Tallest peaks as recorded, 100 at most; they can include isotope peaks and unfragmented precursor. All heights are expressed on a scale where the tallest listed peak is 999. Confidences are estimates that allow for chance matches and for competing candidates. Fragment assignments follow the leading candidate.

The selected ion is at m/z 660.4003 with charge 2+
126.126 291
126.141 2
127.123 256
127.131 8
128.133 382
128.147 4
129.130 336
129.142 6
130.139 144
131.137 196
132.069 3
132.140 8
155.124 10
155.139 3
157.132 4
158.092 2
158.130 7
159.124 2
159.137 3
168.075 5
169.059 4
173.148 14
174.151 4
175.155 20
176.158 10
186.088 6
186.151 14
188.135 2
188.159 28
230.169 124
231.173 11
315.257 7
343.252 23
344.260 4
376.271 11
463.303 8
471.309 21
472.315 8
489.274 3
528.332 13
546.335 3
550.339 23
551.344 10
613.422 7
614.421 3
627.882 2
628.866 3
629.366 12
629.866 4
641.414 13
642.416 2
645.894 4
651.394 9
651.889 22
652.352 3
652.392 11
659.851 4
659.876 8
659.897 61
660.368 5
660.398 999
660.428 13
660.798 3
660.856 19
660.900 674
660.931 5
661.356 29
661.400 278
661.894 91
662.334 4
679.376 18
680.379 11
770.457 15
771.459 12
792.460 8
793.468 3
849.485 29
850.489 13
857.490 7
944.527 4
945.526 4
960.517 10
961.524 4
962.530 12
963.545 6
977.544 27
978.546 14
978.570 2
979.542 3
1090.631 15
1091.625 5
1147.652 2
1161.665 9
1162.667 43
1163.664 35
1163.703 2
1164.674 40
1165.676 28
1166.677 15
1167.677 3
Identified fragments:
y1 +K(+229.16): 376.271
y2 +S: 463.303
y3 +S: 550.339
y4 +E: 679.376
y5 +L: 792.460
y6 +G: 849.485
y7 +Q: 977.544
y7++: 489.274
b1 +(+229.16)-L: 343.252
b2 +Q: 471.309
b3 +G: 528.332
b4 +L: 641.414
b5 +E: 770.457
b6 +S: 857.490
b7 +S: 944.527
y7-NH3: 960.517
a1: 315.257
a4: 613.422
prec-H2O++: 651.394
prec-NH3++: 651.889
prec++: 660.398
tag ion: 230.169
tag reporter: 126.126
tag reporter: 127.123
tag reporter: 127.131
tag reporter: 128.133
tag reporter: 129.130
tag reporter: 129.142
tag reporter: 130.139
tag reporter: 131.137
tag reporter 13C: 132.140
tag ion 13C: 231.173
b2 13C: 472.315
y3 13C: 551.344
a4 13C: 614.421
b4 13C: 642.416
prec-NH3++ 13C: 652.392
y4 13C: 680.379
b5 13C: 771.459
y5 13C: 793.468
y6 13C: 850.489
y7-NH3 13C: 961.524
y7 13C: 978.546
y7 13C2: 979.542
Best match: (+229.16)-LQGLESSK(+229.16), probability 0.99
Mods: a TMT 6/10/11-plex tag on the N-terminus and a TMT 6/10/11-plex tag on K8
Theoretical neutral mass: 1318.7862 Da
Precursor error: -0.1 ppm
Share of listed intensity explained: 66%
Bond coverage: 7 of 7
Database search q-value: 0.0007
Protein: glucose-6-phosphate dehydrogenase (NADP(+)) (HaLaN_06758, A0A699YMF8)
Protein positions: 103-110
Measured neutral mass: 1318.786 Da

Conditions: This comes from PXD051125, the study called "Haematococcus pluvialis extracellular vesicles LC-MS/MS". The sample: organism: Haematococcus pluvialis; material: extracellular vesicles from culture medium; treatment: high light (350 µmol/m2/s) and sodium acetate (45 mM) stress; extract: exosome protein extraction kit, tryptic peptides; method: TMT labelling, HPLC fractionation, LC-MS/MS. Digest: trypsin.